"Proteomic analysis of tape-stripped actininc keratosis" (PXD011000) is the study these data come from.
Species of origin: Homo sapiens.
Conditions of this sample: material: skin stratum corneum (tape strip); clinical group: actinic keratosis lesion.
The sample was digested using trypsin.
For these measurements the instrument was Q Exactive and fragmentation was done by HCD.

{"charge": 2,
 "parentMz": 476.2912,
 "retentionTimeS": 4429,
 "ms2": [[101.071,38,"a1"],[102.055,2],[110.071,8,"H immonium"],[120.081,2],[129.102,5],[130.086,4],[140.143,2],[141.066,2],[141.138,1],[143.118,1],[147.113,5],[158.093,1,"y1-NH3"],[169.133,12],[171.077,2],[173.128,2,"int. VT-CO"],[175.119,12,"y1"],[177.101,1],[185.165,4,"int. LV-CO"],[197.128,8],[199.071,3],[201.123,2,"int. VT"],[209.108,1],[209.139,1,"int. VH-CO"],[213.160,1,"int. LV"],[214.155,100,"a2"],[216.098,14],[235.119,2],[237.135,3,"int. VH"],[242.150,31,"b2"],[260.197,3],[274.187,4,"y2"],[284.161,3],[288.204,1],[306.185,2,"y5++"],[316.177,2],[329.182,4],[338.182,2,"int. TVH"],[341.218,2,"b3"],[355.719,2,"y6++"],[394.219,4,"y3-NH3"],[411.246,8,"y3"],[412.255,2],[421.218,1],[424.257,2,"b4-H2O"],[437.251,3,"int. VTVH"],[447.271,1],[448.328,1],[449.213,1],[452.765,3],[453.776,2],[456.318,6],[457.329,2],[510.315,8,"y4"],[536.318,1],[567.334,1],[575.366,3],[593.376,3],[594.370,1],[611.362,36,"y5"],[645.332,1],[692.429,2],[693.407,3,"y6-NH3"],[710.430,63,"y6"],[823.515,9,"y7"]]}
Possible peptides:
- [+57.0215]-ALVTVHVR (confidence 80%)